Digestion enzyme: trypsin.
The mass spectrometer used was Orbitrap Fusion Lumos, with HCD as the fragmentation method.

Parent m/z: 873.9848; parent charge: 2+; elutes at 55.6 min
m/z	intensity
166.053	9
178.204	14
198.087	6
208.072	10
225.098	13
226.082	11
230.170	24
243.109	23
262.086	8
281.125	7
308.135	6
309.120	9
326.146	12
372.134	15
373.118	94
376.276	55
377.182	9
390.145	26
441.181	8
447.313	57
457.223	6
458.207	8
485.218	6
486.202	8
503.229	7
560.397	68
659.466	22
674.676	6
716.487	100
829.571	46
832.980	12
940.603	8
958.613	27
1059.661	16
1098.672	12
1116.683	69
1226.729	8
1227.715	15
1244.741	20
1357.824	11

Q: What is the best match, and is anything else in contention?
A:
- QNM(ox)LQGTEIGVLAK(tmt) (prob. 0.99)

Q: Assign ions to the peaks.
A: 225.098 [b2-H2O], 226.082 [b2-NH3], 230.170 [tag ion], 243.109 [b2], 262.086 [int NM(ox)], 326.146 [b3-CH4SO], 372.134 [b3-H2O], 373.118 [b3-NH3], 376.276 [y1], 390.145 [b3], 447.313 [y2], 485.218 [b4-H2O], 486.202 [b4-NH3], 503.229 [b4], 560.397 [y3], 659.466 [y4], 716.487 [y5], 829.571 [y6], 940.603 [y7-H2O], 958.613 [y7], 1059.661 [y8], 1098.672 [y9-H2O], 1116.683 [y9], 1226.729 [y10-H2O], 1227.715 [y10-NH3], 1244.741 [y10], 1357.824 [y11]

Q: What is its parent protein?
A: GTP:AMP phosphotransferase AK3, mitochondrial (Ak3, Q9WTP7), residues 44 to 57.

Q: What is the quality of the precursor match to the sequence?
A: Calculated m/z 873.9847 implies an error of +0.1 ppm.

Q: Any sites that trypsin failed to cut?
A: None were missed.